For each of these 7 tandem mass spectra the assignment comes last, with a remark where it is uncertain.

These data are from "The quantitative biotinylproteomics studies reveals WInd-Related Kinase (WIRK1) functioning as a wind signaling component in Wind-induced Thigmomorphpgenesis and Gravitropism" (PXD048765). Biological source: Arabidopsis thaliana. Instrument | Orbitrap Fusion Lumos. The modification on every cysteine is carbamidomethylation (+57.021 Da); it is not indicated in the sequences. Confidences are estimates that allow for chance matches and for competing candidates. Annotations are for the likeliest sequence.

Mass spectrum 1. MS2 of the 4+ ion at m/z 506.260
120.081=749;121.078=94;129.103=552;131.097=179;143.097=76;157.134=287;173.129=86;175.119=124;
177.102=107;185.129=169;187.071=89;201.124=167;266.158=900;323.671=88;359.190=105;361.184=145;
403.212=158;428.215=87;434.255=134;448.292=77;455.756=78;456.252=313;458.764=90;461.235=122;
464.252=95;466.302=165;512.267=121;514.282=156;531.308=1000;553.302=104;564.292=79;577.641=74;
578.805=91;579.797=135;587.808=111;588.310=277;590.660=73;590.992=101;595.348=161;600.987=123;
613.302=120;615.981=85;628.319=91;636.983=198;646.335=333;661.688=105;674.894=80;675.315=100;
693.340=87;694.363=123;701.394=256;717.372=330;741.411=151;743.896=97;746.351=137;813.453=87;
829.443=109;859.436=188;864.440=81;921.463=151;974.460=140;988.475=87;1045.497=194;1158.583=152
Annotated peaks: 434.255 [y3 +MRK], 531.308 [y4 +P], 266.158 [y4 2+], 646.335 [y5 +D], 323.671 [y5 2+], 717.372 [y6 +A], 359.190 [y6 2+], 864.440 [y7 +F], 921.463 [y8 +G], 461.235 [y8 2+], 564.292 [y14 3+], 613.302 [y15 3+ +M(ox)], 636.983 [y16 3+ +A], 185.129 [b2 +LA], 859.436 [b7], 1158.583 [b10 +LEG], 579.797 [b10 2+], 129.103 [y1-H2O], 514.282 [y4-NH3], 628.319 [y5-H2O], 157.134 [a2], 187.071 [int(EG)], 120.081 [Imm-F]
Peptide: LAM(ox)IREELEGFADPMRK
Probability: 0.99
Alternatives: -
PTMs: oxidation on M3
Order not fixed by the main ion series: I4-E7, L8-E9, M15-K17

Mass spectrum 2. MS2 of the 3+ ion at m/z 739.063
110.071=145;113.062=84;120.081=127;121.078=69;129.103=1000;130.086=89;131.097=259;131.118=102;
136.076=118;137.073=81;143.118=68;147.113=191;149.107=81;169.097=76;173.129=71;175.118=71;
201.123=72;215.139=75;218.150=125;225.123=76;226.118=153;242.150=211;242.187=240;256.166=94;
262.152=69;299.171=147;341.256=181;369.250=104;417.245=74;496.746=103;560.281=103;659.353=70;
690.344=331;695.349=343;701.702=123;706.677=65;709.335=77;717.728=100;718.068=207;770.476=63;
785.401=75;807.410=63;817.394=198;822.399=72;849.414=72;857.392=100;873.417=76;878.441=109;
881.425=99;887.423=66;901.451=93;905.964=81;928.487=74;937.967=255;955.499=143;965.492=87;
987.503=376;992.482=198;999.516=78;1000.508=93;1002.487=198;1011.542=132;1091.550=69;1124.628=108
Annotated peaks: 147.113 [y1 +K], 218.150 [y2 +A], 417.245 [y4 +QA], 807.410 [y7 +M(ox)KD], 878.441 [y8 +A], 992.482 [y9 +N], 496.746 [y9 2+], 1091.550 [y10 +V], 817.394 [y15 2+], 881.425 [y16 2+ +Q], 937.967 [y17 2+ +L], 987.503 [y18 2+ +V], 242.187 [b2 +IK], 341.256 [b3 +V], 1011.542 [b9], 1124.628 [b10 +I], 999.516 [b18 2+], 129.103 [y1-H2O], 130.086 [y1-NH3], 201.123 [y2-NH3], 928.487 [y9-CH4SO], 709.335 [y13-NH3 2+], 785.401 [y15-CH4SO 2+], 849.414 [y16-CH4SO 2+], 905.964 [y17-CH4SO 2+], 955.499 [y18-CH4SO 2+], 717.728 [precursor-CH4SO 3+], 718.068 [precursor-CH4SO 3+ isotope]
Peptide: IKVLQAQDDIVNAM(ox)KDQAAK
Probability: 0.99
Alternatives: -
PTMs: oxidation on M14
Order not fixed by the main ion series: I1-K2, A6-D9, M14-D16, Q17-A18

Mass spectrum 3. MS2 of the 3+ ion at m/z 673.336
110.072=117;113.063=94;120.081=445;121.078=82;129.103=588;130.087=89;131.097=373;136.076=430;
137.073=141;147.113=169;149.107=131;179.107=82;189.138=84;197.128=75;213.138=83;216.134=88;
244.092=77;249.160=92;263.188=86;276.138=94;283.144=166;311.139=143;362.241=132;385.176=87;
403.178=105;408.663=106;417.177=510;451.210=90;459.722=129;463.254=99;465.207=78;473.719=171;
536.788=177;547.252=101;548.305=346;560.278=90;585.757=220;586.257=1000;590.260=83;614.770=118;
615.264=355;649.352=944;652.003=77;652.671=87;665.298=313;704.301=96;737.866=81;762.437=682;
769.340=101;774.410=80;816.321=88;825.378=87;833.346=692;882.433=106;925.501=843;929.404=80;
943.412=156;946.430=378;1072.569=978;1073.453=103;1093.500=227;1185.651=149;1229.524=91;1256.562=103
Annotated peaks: 147.113 [y1 +K], 362.241 [y3 +SK], 548.305 [y5 +GE], 649.352 [y6 +T], 762.437 [y7 +I], 925.501 [y8 +Y], 463.254 [y8 2+], 1072.569 [y9 +F], 536.788 [y9 2+], 1185.651 [y10 +I], 276.138 [b2 +M(ox)K], 590.260 [b5 +EGQ], 704.301 [b6 +N], 833.346 [b7 +E], 417.177 [b7 2+], 946.430 [b8 +I], 473.719 [b8 2+], 1093.500 [b9 +F], 547.252 [b9 2+], 1256.562 [b10 +Y], 129.103 [y1-H2O], 130.087 [y1-NH3], 769.340 [b7-CH4SO], 816.321 [b7-NH3], 408.663 [b7-NH3 2+], 882.433 [b8-CH4SO], 929.404 [b8-NH3], 465.207 [b8-NH3 2+], 652.003 [precursor-CH4SO 3+], 216.134 [int(SK)], 244.092 [int(NE)], 283.144 [int(FY-CO)], 311.139 [int(FY)], 120.081 [Imm-F], 136.076 [Imm-Y]
Peptide: M(ox)KEGQNEIFYITGESKK
Probability: 0.99
Alternatives: -
PTMs: oxidation on M1
Order not fixed by the main ion series: M1-K2, E3-Q5, G13-E14, S15-K16

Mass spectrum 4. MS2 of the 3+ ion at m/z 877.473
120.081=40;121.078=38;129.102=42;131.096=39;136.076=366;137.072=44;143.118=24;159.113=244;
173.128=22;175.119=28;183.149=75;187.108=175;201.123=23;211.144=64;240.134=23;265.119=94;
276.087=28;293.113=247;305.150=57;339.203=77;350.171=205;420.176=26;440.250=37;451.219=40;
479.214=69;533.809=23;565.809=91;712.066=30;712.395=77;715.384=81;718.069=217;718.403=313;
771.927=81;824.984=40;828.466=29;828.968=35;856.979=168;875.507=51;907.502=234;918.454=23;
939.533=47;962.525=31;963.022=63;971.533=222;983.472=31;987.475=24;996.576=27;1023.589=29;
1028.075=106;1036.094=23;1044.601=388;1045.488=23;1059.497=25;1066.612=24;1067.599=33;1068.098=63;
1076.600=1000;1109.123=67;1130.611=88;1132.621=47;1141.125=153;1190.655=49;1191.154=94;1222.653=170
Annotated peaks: 175.119 [y1 +R], 1130.611 [y10], 565.809 [y10 2+], 715.384 [y13 2+ +AID], 771.927 [y14 2+ +I], 828.466 [y15 2+ +L], 856.979 [y16 2+ +G], 907.502 [y17 2+ +T], 971.533 [y18 2+ +Q], 1028.075 [y19 2+ +L], 1076.600 [y20 2+ +P], 1141.125 [y21 2+ +E], 1222.653 [y22 2+ +Y], 187.108 [b2 +SV], 350.171 [b3 +Y], 479.214 [b4 +E], 918.454 [b8], 1066.612 [y10-CH4SO], 533.809 [y10-CH4SO 2+], 824.984 [y16-CH4SO 2+], 875.507 [y17-CH4SO 2+], 939.533 [y18-CH4SO 2+], 962.525 [y18-H2O 2+], 963.022 [y18-NH3 2+], 1044.601 [y20-CH4SO 2+], 1067.599 [y20-H2O 2+], 1109.123 [y21-CH4SO 2+], 1190.655 [y22-CH4SO 2+], 159.113 [a2], 451.219 [a4], 183.149 [int(PL-CO)], 211.144 [int(PL)], 265.119 [int(YE-CO)], 293.113 [int(YE)], 339.203 [int(PLQ)], 440.250 [int(PLQT)], 136.076 [Imm-Y], 828.968 [y15 2+ isotope], 1068.098 [y20-H2O 2+ isotope], 1191.154 [y22-CH4SO 2+ isotope]
Peptide: SVYEPLQTGLIAIDSM(ox)IPIGRGQR
Probability: 0.99
Alternatives: -
PTMs: oxidation on M16
Order not fixed by the main ion series: S1-V2, A12-D14, S15-Q23

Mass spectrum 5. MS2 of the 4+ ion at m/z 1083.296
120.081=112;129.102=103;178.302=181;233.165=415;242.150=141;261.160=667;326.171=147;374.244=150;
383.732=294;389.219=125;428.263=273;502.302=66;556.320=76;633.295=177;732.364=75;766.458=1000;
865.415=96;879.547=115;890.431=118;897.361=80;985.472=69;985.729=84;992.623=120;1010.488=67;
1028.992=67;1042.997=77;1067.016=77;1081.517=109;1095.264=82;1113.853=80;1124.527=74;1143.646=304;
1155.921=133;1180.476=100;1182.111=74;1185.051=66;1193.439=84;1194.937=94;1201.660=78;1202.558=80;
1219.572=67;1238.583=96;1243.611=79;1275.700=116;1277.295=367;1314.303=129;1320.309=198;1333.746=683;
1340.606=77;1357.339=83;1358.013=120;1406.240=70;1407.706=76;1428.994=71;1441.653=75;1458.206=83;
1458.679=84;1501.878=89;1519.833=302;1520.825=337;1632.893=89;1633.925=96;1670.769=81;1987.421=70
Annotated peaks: none
Peptide: none found

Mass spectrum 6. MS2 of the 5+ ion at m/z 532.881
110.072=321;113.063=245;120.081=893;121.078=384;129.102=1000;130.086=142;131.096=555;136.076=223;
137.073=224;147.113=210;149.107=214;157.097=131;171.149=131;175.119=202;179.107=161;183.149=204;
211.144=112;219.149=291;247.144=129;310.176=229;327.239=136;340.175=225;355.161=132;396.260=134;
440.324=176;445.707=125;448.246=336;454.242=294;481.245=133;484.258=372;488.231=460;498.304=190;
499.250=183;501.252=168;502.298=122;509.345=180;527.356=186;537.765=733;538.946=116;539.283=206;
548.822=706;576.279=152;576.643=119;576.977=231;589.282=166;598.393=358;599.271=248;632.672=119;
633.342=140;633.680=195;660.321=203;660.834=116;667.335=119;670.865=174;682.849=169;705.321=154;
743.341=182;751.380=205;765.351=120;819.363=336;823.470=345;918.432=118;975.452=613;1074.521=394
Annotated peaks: 147.113 [y1 +K], 310.176 [y2 +Y], 576.279 [y4 +HE], 705.321 [y5 +E], 819.363 [y6 +N], 918.432 [y7 +V], 975.452 [y8 +G], 488.231 [y8 2+], 1074.521 [y9 +V], 537.765 [y9 2+], 660.834 [y11 2+ +FV], 327.239 [b3 +KVV], 440.324 [b4 +I], 527.356 [b5 +S], 598.393 [b6 +A], 548.822 [b11 2+], 670.865 [b13 2+ +PM(ox)], 129.102 [y1-H2O], 130.086 [y1-NH3], 211.144 [b2-NH3], 509.345 [b5-H2O], 157.097 [int(VG)], 219.149 [int(FV-CO)], 247.144 [int(FV)], 499.250 [int(PSKDA)], 110.072 [Imm-H], 120.081 [Imm-F], 136.076 [Imm-Y]
Peptide: KVVISAPSKDAPM(ox)FVVGVNEHEYK
Probability: 0.99
Alternatives: -
PTMs: oxidation on M13
Order not fixed by the main ion series: K1-V3, P7-A11, P12-M13, F14-V15, H21-E22

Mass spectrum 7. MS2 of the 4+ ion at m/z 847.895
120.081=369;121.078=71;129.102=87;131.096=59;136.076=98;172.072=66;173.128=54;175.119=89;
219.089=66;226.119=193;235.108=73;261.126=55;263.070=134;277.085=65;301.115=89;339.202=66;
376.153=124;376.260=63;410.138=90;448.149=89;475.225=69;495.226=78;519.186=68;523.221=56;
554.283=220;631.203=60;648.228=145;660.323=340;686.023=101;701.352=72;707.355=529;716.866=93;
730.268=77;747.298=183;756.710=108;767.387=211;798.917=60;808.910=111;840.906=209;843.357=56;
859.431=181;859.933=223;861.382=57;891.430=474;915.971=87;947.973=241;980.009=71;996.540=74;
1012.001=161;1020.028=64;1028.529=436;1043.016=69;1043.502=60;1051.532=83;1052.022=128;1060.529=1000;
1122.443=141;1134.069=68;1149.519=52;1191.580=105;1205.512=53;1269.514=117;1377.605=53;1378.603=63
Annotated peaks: 175.119 [y1 +R], 554.283 [y9 2+], 660.323 [y11 2+ +PD], 716.866 [y12 2+ +L], 767.387 [y13 2+ +T], 840.906 [y14 2+ +M(ox)], 891.430 [y15 2+ +T], 947.973 [y16 2+ +L], 1012.001 [y17 2+ +Q], 1060.529 [y18 2+ +P], 707.355 [y18 3+], 1134.069 [y19 2+ +F], 1191.580 [y20 2+ +D], 172.072 [b2 +GN], 301.115 [b3 +E], 448.149 [b4 +M(ox)], 519.186 [b5 +A], 648.228 [b6 +E], 747.298 [b7 +V], 1122.443 [b10 +LM(ox)D], 1269.514 [b11 +F], 808.910 [y14-CH4SO 2+], 859.431 [y15-CH4SO 2+], 915.971 [y16-CH4SO 2+], 980.009 [y17-CH4SO 2+], 1028.529 [y18-CH4SO 2+], 1051.532 [y18-H2O 2+], 1052.022 [y18-NH3 2+], 631.203 [b6-NH3], 730.268 [b7-NH3], 843.357 [b8-NH3], 1205.512 [b11-CH4SO], 226.119 [int(PQ)], 261.126 [int(LM(ox))], 263.070 [int(M(ox)D)], 277.085 [int(EM(ox))], 339.202 [int(PQL)], 376.153 [int(LM(ox)D)], 410.138 [int(M(ox)DF)], 475.225 [int(VLM(ox)D)], 523.221 [int(LM(ox)DF)], 120.081 [Imm-F], 859.933 [y15-CH4SO 2+ isotope]
Peptide: GNEM(ox)AEVLM(ox)DFPQLTM(ox)TLPDGREESVM(ox)KR
Probability: 0.99
Alternatives: -
PTMs: oxidation on M4, oxidation on M9, oxidation on M16 and oxidation on M27
Order not fixed by the main ion series: G1-N2, L8-M9, P19-D20, G21-K28